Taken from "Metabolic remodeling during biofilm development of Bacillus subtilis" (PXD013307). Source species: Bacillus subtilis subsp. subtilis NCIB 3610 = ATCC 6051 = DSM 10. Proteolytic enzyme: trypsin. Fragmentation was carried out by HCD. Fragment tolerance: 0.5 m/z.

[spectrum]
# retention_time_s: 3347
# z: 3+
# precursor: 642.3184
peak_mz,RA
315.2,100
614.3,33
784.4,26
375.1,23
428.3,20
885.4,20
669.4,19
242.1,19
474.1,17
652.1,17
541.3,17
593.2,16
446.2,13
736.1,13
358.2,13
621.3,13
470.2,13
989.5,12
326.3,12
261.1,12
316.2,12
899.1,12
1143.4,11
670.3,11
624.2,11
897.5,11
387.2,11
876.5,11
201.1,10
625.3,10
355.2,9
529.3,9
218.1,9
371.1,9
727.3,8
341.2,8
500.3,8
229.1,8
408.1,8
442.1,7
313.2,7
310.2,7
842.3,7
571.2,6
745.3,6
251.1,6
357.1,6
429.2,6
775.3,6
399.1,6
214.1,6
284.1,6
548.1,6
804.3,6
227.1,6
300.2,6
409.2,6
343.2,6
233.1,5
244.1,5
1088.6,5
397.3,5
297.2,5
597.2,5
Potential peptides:
1) MENVFDYEDIQLIPAK (prob. 0.99)
Formula: C87H133N19O28S | Share of listed intensity explained: 43% | Protein match: GMP reductase (guaC, O05269) | Organism: Bacillus subtilis
Fragment matches:
  201.1 y(2)-NH3
  218.1 y(2)
  233.1 a(2)
  261.1 b(2)
  297.2 y(3)-H2O
  315.2 y(3)
  357.1 b(3)-H2O
  358.2 b(3)-NH3
  375.1 b(3)
  428.3 y(4)
  429.2 y(4) iso1
  474.1 b(4)
  541.3 y(5)
  593.2 a(5)
  621.3 b(5)
  669.4 y(6)
  670.3 y(6) iso1
  897.5 y(8) or y(15)^2
  1143.4 b(9)